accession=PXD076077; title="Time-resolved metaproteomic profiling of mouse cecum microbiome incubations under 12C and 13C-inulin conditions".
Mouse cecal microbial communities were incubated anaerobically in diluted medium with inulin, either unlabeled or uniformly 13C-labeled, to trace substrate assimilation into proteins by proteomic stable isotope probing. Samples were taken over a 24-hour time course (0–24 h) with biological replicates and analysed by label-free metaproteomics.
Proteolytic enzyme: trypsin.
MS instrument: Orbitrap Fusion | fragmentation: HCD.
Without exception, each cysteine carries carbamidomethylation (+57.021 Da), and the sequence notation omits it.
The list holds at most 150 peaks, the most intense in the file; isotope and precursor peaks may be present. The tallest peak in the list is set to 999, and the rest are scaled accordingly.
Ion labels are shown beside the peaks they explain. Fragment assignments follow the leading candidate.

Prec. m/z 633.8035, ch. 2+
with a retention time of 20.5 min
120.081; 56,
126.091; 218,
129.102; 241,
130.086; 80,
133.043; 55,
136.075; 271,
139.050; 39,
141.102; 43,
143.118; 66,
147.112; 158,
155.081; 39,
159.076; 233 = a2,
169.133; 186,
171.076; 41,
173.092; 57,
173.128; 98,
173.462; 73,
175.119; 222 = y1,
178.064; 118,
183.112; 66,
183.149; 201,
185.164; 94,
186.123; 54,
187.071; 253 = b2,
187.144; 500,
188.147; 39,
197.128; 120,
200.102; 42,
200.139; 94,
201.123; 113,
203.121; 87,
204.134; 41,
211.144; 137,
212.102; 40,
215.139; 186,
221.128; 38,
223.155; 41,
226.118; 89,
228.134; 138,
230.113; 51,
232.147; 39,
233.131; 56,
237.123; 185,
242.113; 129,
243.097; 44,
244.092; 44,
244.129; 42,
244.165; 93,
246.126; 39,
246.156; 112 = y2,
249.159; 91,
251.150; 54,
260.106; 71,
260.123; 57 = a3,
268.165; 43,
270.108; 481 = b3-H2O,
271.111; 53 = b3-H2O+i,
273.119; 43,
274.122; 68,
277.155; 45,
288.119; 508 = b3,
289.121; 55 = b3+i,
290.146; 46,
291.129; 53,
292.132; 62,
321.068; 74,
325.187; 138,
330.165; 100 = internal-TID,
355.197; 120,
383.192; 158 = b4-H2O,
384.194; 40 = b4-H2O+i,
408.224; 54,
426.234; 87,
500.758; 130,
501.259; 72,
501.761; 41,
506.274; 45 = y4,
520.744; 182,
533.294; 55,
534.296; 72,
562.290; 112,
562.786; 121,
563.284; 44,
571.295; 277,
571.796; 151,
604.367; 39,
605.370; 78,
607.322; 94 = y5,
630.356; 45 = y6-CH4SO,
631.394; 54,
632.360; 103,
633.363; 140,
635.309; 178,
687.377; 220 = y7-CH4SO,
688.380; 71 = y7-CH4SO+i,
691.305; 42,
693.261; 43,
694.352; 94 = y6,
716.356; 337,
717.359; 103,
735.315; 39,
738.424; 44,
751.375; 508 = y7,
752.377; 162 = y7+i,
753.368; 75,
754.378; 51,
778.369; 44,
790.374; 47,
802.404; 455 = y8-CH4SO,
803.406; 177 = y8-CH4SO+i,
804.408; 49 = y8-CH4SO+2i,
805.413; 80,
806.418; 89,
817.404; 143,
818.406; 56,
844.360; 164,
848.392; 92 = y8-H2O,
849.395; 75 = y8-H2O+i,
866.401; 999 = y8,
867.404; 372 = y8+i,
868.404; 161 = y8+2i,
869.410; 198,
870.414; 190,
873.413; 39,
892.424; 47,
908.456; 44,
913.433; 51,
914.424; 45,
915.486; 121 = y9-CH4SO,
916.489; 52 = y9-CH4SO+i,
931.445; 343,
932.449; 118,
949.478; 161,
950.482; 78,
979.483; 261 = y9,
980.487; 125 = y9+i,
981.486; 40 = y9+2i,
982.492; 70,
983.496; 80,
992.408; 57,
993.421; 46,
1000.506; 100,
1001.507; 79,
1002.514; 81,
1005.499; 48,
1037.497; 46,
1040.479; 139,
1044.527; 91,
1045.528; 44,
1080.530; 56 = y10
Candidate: DATIDGSTM[Oxidation]IAR 0.99
Modified residues: oxidation on M9
Molecular formula: C50H87N15O21S
Calculated monoisotopic mass: 1265.5922 Da
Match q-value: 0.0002
Neutral mass: 1265.592 Da